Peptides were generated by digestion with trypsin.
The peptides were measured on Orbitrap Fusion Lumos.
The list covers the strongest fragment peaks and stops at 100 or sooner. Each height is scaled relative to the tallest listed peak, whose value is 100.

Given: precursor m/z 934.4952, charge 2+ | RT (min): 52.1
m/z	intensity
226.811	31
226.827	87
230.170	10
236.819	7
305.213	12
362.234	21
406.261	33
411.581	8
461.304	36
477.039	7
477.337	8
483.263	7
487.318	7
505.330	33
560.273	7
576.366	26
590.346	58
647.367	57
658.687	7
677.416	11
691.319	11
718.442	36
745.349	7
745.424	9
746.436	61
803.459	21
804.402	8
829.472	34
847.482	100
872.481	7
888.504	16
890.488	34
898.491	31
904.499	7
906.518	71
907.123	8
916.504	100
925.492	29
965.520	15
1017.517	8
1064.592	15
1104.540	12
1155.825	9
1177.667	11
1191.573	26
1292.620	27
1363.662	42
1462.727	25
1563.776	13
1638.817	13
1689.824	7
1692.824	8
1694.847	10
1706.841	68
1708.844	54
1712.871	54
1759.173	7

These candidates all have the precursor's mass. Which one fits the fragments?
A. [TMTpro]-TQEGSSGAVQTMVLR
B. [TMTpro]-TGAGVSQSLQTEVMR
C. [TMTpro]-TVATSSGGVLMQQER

C, which is [TMTpro]-TVATSSGGVLMQQER. Matched b and y ions per candidate: 2 for A, 2 for B and 16 for C.

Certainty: near certain
Ions assigned: tag ion 305.213; b1 406.261; a2 477.337; b2-H2O 487.318; b2 505.330; y4 560.273; b3 576.366; b4 677.416; y5 691.319; b5-H2O 746.436; y6 804.402; b7-H2O 890.488; precursor-H2O 2+ 925.492; b8 965.520; y9 1017.517; b9 1064.592; y10 1104.540; b10 1177.667; y11 1191.573; y12 1292.620; y13 1363.662; y14 1462.727